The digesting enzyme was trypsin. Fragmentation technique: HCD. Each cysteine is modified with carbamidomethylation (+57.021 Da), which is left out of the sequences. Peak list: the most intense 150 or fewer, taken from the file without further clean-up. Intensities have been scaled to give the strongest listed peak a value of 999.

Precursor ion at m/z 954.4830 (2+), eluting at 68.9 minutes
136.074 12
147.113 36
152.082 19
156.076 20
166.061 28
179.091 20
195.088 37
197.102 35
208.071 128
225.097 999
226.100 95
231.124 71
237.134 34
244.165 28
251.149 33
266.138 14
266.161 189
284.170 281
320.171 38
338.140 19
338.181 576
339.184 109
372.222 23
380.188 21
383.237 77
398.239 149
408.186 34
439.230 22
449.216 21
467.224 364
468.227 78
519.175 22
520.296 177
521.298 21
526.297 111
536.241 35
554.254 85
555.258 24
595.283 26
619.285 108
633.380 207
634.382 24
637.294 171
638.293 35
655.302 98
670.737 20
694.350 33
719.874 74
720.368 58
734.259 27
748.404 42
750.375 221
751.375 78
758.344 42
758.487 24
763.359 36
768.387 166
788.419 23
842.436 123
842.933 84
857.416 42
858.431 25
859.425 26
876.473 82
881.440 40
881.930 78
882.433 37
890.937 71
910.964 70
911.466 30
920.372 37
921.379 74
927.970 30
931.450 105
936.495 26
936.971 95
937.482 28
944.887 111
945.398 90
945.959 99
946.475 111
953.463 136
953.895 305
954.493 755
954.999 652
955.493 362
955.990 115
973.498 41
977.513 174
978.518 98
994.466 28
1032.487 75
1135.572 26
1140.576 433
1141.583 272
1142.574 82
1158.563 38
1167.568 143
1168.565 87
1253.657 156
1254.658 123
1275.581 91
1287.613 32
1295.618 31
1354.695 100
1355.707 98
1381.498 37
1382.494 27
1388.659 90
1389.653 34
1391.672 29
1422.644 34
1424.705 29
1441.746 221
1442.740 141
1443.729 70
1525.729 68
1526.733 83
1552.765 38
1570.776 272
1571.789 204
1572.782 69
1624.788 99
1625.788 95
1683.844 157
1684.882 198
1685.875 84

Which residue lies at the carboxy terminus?
K, that is, lysine.

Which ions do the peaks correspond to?
147.113 = y1+ +K | 284.170 = y2+ +H | 383.237 = y3+ +V | 520.296 = y4+ +H | 633.380 = y5+ +L | 748.404 = y6+ +D | 876.473 = y7+ +Q | 977.513 = y8+ +T | 1140.576 = y9+ +Y | 1253.657 = y10+ +I | 1354.695 = y11+ +T | 1441.746 = y12+ +S | 1570.776 = y13+ +E | 1683.844 = y14+ +L | 842.436 = y14++ | 910.964 = y15++ +H | 225.097 = b2+ +SH | 338.181 = b3+ +L | 467.224 = b4+ +E | 554.254 = b5+ +S | 655.302 = b6+ +T | 768.387 = b7+ +I | 931.450 = b8+ +Y | 1032.487 = b9+ +T | 1275.581 = b11+ +QD | 1388.659 = b12+ +L | 1525.729 = b13+ +H | 763.359 = b13++ | 1624.788 = b14+ +V | 266.161 = y2-H2O+ | 1424.705 = y12-NH3+ | 1552.765 = y13-H2O+ | 320.171 = b3-H2O+ | 449.216 = b4-H2O+ | 536.241 = b5-H2O+ | 637.294 = b6-H2O+ | 750.375 = b7-H2O+ | 197.102 = a2+ | 439.230 = a4+ | 945.959 = parent-NH3++ | 237.134 = internal HV | 251.149 = internal HL | 136.074 = immonium Y | 226.100 = b2+ 13C | 339.184 = b3+ 13C | 468.227 = b4+ 13C | 521.298 = y4+ 13C | 555.258 = b5+ 13C | 634.382 = y5+ 13C | 638.293 = b6-H2O+ 13C | 751.375 = b7-H2O+ 13C | 842.933 = y14++ 13C | 911.466 = y15++ 13C | 978.518 = y8+ 13C | 1141.583 = y9+ 13C | 1254.658 = y10+ 13C | 1355.707 = y11+ 13C | 1389.653 = b12+ 13C | 1442.740 = y12+ 13C | 1526.733 = b13+ 13C | 1571.789 = y13+ 13C | 1572.782 = y13+ 13C2 | 1625.788 = b14+ 13C

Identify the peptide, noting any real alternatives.
SHLESTIYTQDLHVHK
Est. probability: 99%

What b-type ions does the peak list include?
b2, b3, b4, b5, b6, b7, b8, b9, b11, b12, b13 and b14.

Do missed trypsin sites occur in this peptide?
None were missed.